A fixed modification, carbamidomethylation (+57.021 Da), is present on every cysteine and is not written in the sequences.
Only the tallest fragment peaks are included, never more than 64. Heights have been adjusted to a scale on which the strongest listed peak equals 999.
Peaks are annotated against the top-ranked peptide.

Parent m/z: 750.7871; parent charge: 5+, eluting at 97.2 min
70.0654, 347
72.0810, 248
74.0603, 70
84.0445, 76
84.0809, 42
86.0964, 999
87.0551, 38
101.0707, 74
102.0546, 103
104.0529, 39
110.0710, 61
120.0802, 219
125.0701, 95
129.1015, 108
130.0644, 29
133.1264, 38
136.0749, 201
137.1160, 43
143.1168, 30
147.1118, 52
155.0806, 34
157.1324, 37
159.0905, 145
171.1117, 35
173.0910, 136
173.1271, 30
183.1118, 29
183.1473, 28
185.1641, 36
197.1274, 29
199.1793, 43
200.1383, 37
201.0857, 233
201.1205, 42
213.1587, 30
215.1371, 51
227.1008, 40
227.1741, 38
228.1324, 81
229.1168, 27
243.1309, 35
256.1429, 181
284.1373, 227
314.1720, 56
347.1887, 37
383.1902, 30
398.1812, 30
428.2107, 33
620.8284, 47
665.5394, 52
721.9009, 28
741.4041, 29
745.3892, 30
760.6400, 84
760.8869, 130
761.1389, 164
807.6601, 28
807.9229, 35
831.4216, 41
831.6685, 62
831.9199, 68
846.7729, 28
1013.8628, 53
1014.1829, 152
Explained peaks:
147.1118 y1
74.0603 y1^2
347.1887 y3
620.8284 y11^2
1013.8628 y25^3
201.0857 b2
314.1720 b3
428.2107 b4
129.1015 y1-H2O
173.0910 a2
173.1271 int SI-CO
183.1118 int SI-H2O
199.1793 int IL-CO
200.1383 int KA
201.1205 int SI
215.1371 int EL-CO
227.1008 int PE
227.1741 int IL
228.1324 int LN
243.1309 int EL
256.1429 int PW-CO
284.1373 int PW
398.1812 int NPW
70.0654 P immonium
84.0445 E-H2O immonium
84.0809 K-NH3 immonium
86.0964 L/I immonium
87.0551 N immonium
102.0546 E immonium
104.0529 M immonium
110.0710 H immonium
136.0749 Y immonium
159.0905 W immonium
Peptide matches:
#1 AELNPWPEYIYTRLEMYNILKAEHDSILAEK - 0.60
Precursor neutral mass: 3748.899 Da

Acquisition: Taxon: Homo sapiens. Experimental condition: strain: U2OS; material: cells; method: SILAC labelling, Q Exactive. Cleaved with trypsin. Fragmentation technique: HCD.